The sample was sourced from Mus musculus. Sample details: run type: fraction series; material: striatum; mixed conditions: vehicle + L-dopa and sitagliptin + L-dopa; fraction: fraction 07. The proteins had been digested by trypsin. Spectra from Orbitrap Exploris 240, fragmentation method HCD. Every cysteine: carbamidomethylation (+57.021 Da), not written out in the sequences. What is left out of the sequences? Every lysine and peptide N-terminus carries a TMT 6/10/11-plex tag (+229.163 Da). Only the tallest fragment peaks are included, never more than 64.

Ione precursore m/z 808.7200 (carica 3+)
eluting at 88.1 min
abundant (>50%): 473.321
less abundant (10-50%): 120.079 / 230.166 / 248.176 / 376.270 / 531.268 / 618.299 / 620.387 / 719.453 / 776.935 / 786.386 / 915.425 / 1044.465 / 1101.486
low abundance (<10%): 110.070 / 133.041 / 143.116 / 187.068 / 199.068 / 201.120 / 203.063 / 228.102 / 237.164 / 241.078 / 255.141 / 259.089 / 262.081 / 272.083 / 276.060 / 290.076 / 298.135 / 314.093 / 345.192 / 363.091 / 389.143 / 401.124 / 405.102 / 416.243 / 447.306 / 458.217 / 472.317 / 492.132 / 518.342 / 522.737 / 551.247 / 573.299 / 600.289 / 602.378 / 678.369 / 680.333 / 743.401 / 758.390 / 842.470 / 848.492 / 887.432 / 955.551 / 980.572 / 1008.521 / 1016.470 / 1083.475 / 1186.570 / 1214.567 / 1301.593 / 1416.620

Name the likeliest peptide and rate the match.
WN[Deamidated]SPAEEGLSDCEVFPK (prob. 0.99)

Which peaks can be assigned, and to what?
376.270,y1
473.321,y2
237.164,y2 2+
620.387,y3
719.453,y4
848.492,y5
1008.521,y6
416.243,b1
531.268,b2
618.299,b3
786.386,b5
915.425,b6
1044.465,b7
1101.486,b8
1214.567,b9
1301.593,b10
1416.620,b11
602.378,y3-H2O
600.289,b3-H2O
1083.475,b8-H2O
758.390,a5
887.432,a6
1016.470,a7
1186.570,a9
187.068,int. EG
201.120,int. LS
203.063,int. N[Deamidated]S
241.078,int. EE-H2O
259.089,int. EE
262.081,int. CE-CO
276.060,int. DC
290.076,int. CE
298.135,int. PAE
363.091,int. SDC
389.143,int. CEV
405.102,int. DCE
492.132,int. SDCE
120.079,imm F
133.041,imm C(cam)
230.166,whole tag

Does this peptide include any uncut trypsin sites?
It has none.

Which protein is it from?
Heat shock 70 kDa protein 4 (Hspa4, Q61316), residues 406 to 422.

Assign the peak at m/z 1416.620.
m/z 1416.620 is assigned as b11, that is, the first 11 residues (WNSPAEEGLSD), charge 1+.

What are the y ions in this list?
y1, y2, y3, y4, y5 and y6.